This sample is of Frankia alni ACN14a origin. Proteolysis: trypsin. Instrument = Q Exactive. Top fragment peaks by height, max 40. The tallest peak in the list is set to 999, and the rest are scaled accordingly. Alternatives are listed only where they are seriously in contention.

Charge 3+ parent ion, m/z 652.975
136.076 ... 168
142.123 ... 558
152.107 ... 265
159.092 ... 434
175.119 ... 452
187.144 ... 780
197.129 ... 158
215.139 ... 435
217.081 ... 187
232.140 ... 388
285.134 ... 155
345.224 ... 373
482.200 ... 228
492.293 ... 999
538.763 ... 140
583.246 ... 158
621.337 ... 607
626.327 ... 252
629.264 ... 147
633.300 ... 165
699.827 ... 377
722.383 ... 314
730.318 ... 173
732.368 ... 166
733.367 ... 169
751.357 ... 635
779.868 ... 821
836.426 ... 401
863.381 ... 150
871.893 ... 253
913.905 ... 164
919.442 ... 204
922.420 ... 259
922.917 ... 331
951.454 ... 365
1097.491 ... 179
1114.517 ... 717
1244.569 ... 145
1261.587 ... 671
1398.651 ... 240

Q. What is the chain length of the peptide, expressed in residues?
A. 16 amino acid residues.

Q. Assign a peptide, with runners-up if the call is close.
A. LTDTQHFYDNTEFLGR
Probability correct: 0.99
Other contenders: none

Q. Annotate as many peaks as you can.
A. 492.293 (y4+), 187.144 (a2+), 1114.517 (y9+), 1261.587 (y10+), 621.337 (y5+), 175.119 (y1+), 215.139 (b2+), 836.426 (y7+), 232.140 (y2+), 699.827 (y11++), 345.224 (y3+), 951.454 (y8+), 922.917 (y15++ 13C), 722.383 (y6+), 922.420 (y15++), 871.893 (y14++), 1398.651 (y11+), 482.200 (internal-DTQH), 217.081 (internal-TD), 1097.491 (y9-NH3+), 136.076 (imm. Y), 913.905 (y15-NH3++), 197.129 (b2-H2O+), 285.134 (internal-HF), 1244.569 (y10-NH3+)

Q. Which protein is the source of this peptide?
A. SnoaL-like polyketide cyclase (FRAAL4775, Q0RGH1), residues 170 to 185.

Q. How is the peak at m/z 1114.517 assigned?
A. What appears at m/z 1114.517 is y9+, namely the last 9 residues (YDNTEFLGR), charge 1+.